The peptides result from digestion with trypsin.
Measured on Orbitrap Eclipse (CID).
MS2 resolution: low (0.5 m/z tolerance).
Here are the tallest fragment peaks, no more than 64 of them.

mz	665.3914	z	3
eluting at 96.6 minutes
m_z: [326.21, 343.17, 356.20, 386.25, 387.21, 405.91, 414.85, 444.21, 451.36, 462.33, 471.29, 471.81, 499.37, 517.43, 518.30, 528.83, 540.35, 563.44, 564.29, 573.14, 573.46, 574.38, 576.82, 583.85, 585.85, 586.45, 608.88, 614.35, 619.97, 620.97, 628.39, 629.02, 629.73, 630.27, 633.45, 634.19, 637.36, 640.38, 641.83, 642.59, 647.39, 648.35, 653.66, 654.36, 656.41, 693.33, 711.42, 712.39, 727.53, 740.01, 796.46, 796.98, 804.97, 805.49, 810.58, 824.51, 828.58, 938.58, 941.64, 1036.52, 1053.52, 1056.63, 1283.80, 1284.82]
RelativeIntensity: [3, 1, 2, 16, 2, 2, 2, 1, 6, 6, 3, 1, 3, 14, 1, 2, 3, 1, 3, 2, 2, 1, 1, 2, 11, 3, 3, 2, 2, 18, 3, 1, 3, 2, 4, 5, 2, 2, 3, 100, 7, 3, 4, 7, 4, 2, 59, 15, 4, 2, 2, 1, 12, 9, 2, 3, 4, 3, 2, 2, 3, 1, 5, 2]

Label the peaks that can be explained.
{"356.20": "y6++", "386.25": "y3+", "387.21": "y3+ iso1", "517.43": "b2+", "518.30": "b2+ iso1", "528.83": "b7++", "585.85": "b8++", "586.45": "a3+", "614.35": "y5+", "633.45": "b9-H2O++", "642.59": "b9++", "711.42": "y6+", "712.39": "y6+ iso1", "727.53": "b4+", "804.97": "b12++", "824.51": "y7+", "828.58": "b5+", "938.58": "y8+", "1053.52": "y9+", "1283.80": "b9+", "1284.82": "b9+ iso1"}

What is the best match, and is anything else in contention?
(tmtpro)-LVPLTLDNLPDLPNR, 0.99